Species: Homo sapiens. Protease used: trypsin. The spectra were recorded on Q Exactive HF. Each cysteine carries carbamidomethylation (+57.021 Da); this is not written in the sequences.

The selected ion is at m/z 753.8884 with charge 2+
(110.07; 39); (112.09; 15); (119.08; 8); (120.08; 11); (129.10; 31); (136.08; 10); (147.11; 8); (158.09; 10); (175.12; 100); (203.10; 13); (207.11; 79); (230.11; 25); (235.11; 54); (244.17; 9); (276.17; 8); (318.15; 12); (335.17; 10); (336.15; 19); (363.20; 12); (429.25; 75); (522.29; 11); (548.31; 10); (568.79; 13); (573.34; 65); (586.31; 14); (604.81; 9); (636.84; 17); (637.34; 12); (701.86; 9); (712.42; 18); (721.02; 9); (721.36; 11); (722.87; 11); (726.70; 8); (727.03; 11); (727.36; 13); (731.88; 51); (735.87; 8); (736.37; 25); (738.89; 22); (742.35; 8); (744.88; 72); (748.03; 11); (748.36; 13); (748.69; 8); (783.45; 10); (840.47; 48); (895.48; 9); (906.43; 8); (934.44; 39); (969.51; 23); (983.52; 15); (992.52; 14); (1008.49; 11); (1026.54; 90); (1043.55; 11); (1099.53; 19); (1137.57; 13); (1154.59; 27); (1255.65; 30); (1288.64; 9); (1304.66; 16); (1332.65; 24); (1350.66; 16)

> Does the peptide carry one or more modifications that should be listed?
The answer is no.

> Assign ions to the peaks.
175.12 y1 +R; 276.17 y2 +T; 363.20 y3 +S; 573.34 y5 +PL; 429.25 y8²⁺ +GAR; 1043.55 y10 +GE; 522.29 y10²⁺; 586.31 y11²⁺ +Q; 636.84 y12²⁺ +T; 235.11 b2 +SF; 336.15 b3 +T; 934.44 b9; 1332.65 b13; 158.09 y1-NH3; 712.42 y6-NH3; 783.45 y7-NH3; 840.47 y8-NH3; 969.51 y9-NH3; 1026.54 y10-NH3; 1154.59 y11-NH3; 1255.65 y12-NH3; 701.86 y13-NH3²⁺; 318.15 b3-H2O; 207.11 a2; 1304.66 a13; 744.88 prec-H2O²⁺; 230.11 internal-TQ; 112.09 imm. R-NH3; 120.08 imm. F

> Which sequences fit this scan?
1. SFTQGEGARPLSTR - 99%

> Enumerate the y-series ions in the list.
y1, y2, y3, y5, y8, y10, y11 and y12.

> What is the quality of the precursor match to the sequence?
+2.4 ppm, based on a calculated m/z of 753.8866.

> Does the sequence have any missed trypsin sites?
It has none.

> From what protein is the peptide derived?
Matrilin-2 (MATN2, O00339), residues 745 to 758.